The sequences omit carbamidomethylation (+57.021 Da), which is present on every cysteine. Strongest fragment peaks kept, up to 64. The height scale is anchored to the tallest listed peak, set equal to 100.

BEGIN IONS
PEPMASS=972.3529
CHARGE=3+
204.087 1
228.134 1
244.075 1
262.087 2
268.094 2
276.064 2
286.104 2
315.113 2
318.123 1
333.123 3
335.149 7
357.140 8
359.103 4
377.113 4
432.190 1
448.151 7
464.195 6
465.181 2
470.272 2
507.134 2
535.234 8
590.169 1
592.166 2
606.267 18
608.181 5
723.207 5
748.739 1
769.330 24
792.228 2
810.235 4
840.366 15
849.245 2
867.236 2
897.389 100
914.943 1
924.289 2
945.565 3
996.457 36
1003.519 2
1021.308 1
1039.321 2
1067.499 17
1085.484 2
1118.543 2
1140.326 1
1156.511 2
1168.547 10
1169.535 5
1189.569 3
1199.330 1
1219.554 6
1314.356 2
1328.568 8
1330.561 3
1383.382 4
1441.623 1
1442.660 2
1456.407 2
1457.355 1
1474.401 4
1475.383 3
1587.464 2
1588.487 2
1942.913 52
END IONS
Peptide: DTCACDSGGDCDCLCTAVGAYAAECR [very high]
Mods: only the fixed ones
Elemental formula: C109H171N35O47S6
Error: -0.8 ppm
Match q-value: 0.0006
Protein: Mucin 5.1, oligomeric mucus/gel-forming (muc5.1, X1WBL9)
Location: 1095-1120
Order not fixed by the main ion series: D1-C3, C25-R26
Interpreted peaks: 228.134 internal-AVG | 244.075 internal-TC-H2O | 262.087 internal-TC | 276.064 internal-CD | 315.113 internal-TCA-H2O | 318.123 y2-NH3 | 333.123 internal-TCA | 335.149 y2 | 359.103 b3-H2O | 377.113 b3 | 432.190 internal-CTAV | 448.151 b4 | 464.195 y3 | 507.134 internal-CACD | 535.234 y4 | 590.169 b5-H2O | 606.267 y5 | 608.181 b5 | 723.207 b6 | 769.330 y6 | 792.228 b7-H2O | 810.235 b7 | 840.366 y7 | 849.245 b8-H2O | 897.389 y8 | 924.289 b9 | 996.457 y9 | 1021.308 b10-H2O | 1039.321 b10 | 1067.499 y10 | 1168.547 y11 | 1199.330 b11 | 1314.356 b12 | 1328.568 y12 | 1456.407 b13-H2O | 1474.401 b13 | 1587.464 b14

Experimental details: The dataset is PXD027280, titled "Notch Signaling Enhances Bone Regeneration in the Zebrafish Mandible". The biological material was derived from Danio rerio. The sample: material: regenerating mandible tissue. The sample was digested using trypsin. Run on Q Exactive HF. Fragment m/z values are singly charged equivalents where a charge could be assigned, and as recorded otherwise.